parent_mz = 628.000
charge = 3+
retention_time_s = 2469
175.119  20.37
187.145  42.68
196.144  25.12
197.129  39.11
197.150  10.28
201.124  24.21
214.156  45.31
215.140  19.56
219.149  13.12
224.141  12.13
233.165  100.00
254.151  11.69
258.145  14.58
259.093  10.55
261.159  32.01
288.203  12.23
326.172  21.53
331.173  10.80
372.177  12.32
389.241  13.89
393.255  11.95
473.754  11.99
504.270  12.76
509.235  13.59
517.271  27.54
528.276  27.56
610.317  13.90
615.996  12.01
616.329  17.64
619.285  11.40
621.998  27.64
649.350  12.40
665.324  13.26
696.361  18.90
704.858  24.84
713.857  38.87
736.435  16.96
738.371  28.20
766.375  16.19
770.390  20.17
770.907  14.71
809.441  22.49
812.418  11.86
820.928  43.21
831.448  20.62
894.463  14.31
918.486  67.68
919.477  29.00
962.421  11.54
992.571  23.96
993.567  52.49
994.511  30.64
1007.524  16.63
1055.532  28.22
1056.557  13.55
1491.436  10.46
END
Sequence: QLTLEELHSVLDDLEK
ID confidence: near certain, 99%
Molecular formula: C82H136N20O30 | Calculated mass: 1880.9731 Da | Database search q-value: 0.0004 | Neutral mass: 1880.978 Da
Peak labels: 389.241 -> y3 | 504.270 -> y4 | 619.285 -> y5 | 831.448 -> y7 | 918.486 -> y8 | 1055.532 -> y9 | 528.276 -> y9++ | 713.857 -> y12++ | 770.390 -> y13++ | 820.928 -> y14++ | 258.145 -> y2-H2O | 704.858 -> y12-H2O++ | 812.418 -> y14-NH3++ | 224.141 -> b2-H2O | 326.172 -> b3-NH3 | 696.361 -> b6-H2O | 809.441 -> b7-H2O | 473.754 -> b8-H2O++ | 517.271 -> b9-H2O++ | 738.371 -> b13-H2O++ | 214.156 -> a2 | 621.998 -> precursor-H2O+++ | 187.145 -> LT-CO internal | 197.129 -> LT-H2O internal | 215.140 -> LT internal | 259.093 -> EE internal | 372.177 -> LEE internal | 509.235 -> EELH internal

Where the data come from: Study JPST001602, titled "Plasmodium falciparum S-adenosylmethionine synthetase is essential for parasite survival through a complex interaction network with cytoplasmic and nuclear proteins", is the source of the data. Conditions of this sample: organism: Plasmodium falciparum; strain: NF54; extract: streptavidin pull-down of biotinylated proteins; method: nanoLC-MS/MS Orbitrap Exploris 480 DDA positive mode. Peptides were produced with trypsin as the protease. Ions fragmented via HCD.